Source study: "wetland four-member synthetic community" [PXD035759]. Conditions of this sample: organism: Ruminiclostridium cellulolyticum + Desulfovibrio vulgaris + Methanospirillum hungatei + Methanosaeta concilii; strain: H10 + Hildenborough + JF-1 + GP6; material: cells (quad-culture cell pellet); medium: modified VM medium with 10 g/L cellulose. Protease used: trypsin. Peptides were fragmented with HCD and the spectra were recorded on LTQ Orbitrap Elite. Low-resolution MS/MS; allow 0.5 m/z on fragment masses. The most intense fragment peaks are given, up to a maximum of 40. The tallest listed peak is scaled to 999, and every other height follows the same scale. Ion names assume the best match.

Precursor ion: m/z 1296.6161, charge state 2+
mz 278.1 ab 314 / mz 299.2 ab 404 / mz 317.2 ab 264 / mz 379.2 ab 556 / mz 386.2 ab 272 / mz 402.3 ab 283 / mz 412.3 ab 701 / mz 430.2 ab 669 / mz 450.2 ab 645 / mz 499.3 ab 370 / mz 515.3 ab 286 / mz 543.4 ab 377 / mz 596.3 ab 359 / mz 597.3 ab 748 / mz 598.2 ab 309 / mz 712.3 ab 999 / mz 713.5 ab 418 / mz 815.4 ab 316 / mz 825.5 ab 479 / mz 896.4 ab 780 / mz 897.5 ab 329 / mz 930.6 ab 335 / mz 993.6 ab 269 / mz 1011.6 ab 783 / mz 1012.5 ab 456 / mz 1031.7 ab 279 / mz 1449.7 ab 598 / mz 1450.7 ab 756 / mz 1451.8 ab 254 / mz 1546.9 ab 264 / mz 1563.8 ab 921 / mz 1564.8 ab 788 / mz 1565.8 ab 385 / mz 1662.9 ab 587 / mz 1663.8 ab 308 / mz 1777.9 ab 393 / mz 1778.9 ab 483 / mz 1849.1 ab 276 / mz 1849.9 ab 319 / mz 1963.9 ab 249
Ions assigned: y2 278.1; y3 379.2; y4 450.2; y5 597.3; y6 712.3; y7 825.5; y8 896.4; y9 1011.6; y14 1449.7; y15 1563.8; y16 1662.9; y17 1777.9; y18 1849.1; b5 430.2; b6 543.4; b9 815.4; b10 930.6; y9-H2O 993.6; y15-NH3 1546.9; b5-H2O 412.3; a5 402.3; a6 515.3; y5 iso1 598.2; y6 iso1 713.5; y8 iso1 897.5; y9 iso1 1012.5; y15 iso1 1564.8; y16 iso1 1663.8; y17 iso1 1778.9; y18 iso1 1849.9
Top hit: LSGTALSNADVNGD[Dehydrated]GQVDALDFATMK
Assignment confidence: 60%
Runners-up: LSGTALSNADVNGDGQVD[Dehydrated]ALDFATMK (25%)
Positional isomers that this scan does not fully resolve.
Measured neutral mass: 2591.218 Da